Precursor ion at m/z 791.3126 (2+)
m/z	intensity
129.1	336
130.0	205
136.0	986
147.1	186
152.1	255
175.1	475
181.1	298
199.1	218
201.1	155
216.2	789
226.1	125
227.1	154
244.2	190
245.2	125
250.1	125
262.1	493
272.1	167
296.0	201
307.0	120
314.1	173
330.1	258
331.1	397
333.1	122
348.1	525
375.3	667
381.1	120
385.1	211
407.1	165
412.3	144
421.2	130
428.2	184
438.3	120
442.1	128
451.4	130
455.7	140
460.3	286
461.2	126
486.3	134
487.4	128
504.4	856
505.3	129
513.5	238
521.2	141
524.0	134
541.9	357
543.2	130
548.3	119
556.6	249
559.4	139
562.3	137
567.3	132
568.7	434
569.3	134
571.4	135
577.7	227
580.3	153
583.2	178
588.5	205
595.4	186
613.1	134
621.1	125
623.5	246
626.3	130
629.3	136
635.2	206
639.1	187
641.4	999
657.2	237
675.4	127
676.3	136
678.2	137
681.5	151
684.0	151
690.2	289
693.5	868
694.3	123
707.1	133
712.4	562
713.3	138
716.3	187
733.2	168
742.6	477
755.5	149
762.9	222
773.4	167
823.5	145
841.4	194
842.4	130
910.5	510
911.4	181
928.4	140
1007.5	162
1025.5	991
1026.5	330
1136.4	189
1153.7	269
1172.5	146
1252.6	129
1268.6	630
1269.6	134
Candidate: SQDQDS[Phospho]EAHELSR
Certainty: very high, 99%
Molecular formula: C58H93N20O30P; Theoretical neutral mass: 1580.6104 Da; Share of listed intensity explained: 42%; Backbone bonds with an ion: 10 of 12; From protein: Zinc finger CCCH domain-containing protein 18 (Zc3h18, Q0P678); Position in protein: 75-87; Neutral mass: 1580.611 Da
Interpreted peaks: 175.1 is y1, 199.1 is b2-NH3, 216.2 is b2, 244.2 is y2-H2O, 262.1 is y2, 314.1 is b3-NH3, 331.1 is b3, 375.3 is y3, 421.2 is y7²⁺, 442.1 is b4-NH3, 486.3 is y4-H2O, 504.4 is y4, 505.3 is y4+i, 562.3 is y9²⁺, 626.3 is y10²⁺, 641.4 is y5, 684.0 is y11²⁺, 712.4 is y6, 713.3 is y6+i, 742.6 is precursor-H3PO4²⁺, 823.5 is y7-H2O, 841.4 is y7, 842.4 is y7+i, 910.5 is y8-H3PO4, 911.4 is y8-H3PO4+i, 1025.5 is y9-H3PO4, 1026.5 is y9-H3PO4+i, 1268.6 is y11-H3PO4, 1269.6 is y11-H3PO4+i

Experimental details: Origin (species): Mus musculus. Acquisition instrument: Orbitrap Fusion Lumos. The fragment scans are low resolution (about ±0.5 m/z).